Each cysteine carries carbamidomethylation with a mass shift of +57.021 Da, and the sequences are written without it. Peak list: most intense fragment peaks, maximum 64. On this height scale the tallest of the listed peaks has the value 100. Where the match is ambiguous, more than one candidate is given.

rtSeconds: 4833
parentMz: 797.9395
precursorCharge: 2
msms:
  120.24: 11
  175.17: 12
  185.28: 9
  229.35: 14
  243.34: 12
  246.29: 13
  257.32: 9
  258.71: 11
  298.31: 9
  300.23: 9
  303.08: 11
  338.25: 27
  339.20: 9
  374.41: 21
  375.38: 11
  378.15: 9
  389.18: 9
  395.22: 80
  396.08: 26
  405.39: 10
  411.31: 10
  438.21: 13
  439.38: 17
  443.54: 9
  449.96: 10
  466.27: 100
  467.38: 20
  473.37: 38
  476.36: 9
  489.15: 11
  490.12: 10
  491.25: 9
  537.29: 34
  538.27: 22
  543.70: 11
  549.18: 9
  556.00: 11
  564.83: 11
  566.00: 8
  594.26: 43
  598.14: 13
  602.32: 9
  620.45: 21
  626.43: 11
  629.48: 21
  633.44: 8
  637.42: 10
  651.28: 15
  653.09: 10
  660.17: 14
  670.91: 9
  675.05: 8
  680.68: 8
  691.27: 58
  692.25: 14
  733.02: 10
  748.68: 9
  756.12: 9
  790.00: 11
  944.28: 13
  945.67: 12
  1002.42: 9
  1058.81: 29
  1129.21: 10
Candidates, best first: {"[Gln->pyro-Glu]-QLLGAAGGPGVAFVQAR": "high, 99%"}
Modified residues: cyclisation to pyroglutamate on the N-terminus
Precursor error: +1.1 ppm
Protein: Ceroid-lipofuscinosis, neuronal 6 (Cln6, Q3U466)
Species: Mus musculus
Neutral mass: 1593.864 Da
Order taken from the database: Q1-L3, P9-V11
Assigned peaks: b5 466.27 | b4 395.22 | y6 691.27 | b7 594.26 | y4 473.37 | b6 537.29 | b3 338.25 | b4 M+1 396.08 | y14++ 629.48 | y3 374.41 | y5 620.45 | b5 M+1 467.38 | b8 651.28 | y6 M+1 692.25 | a5 438.21 | y2 246.29 | y1 175.17 | Imm-F 120.24 | y5-H2O 602.32 | b4-NH3 378.15 | b8-H2O 633.44

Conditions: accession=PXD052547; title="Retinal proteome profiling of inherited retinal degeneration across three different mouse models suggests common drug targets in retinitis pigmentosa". Sample origin: Mus musculus. The study profiles the retinal proteome of three inherited retinal degeneration mouse models (rd10, RhoP23H/WT and Rpe65 knockout) against age- and sex-matched wild-type mice to find shared disease pathways and drug targets in retinitis pigmentosa. Cohorts were raised at two institutions and measured in three facilities with data-dependent or data-independent acquisition. The runs here are P23H heterozygous retinas from one data-dependent acquisition cohort. Recorded for this sample: material: retina; genotype: RhoP23H/WT heterozygous; health: retinitis pigmentosa model (autosomal dominant). The proteins had been digested by trypsin. Tandem mass spectra were obtained on Orbitrap Fusion Lumos by means of HCD fragmentation. Fragment tolerance: 0.5 m/z.